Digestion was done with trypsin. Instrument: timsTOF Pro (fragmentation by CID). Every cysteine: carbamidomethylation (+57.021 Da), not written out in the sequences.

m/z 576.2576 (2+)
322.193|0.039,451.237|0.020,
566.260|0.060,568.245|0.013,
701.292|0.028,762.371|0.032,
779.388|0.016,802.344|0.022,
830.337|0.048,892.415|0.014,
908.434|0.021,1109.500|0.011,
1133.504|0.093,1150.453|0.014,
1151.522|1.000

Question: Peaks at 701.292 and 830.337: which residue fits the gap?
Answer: They sit 129.045 apart, and that matches glutamate (E) (residue mass 129.043).

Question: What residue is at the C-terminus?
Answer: Arginine, i.e. R.

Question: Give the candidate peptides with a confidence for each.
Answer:
- NEEGRDEFR - 0.99

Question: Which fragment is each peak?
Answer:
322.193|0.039 y2,451.237|0.020 y3,
566.260|0.060 y4,568.245|0.013 b5-H2O,
701.292|0.028 b6,762.371|0.032 y6-NH3,
779.388|0.016 y6,802.344|0.022 a7,
830.337|0.048 b7,892.415|0.014 none,
908.434|0.021 y7,1109.500|0.011 none,
1133.504|0.093 none,1150.453|0.014 none,
1151.522|1.000 precursor

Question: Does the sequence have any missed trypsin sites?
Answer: 1 in total, after R5.

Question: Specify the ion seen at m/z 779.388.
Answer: m/z 779.388 = y6; the last 6 residues (GRDEFR), charge 1+.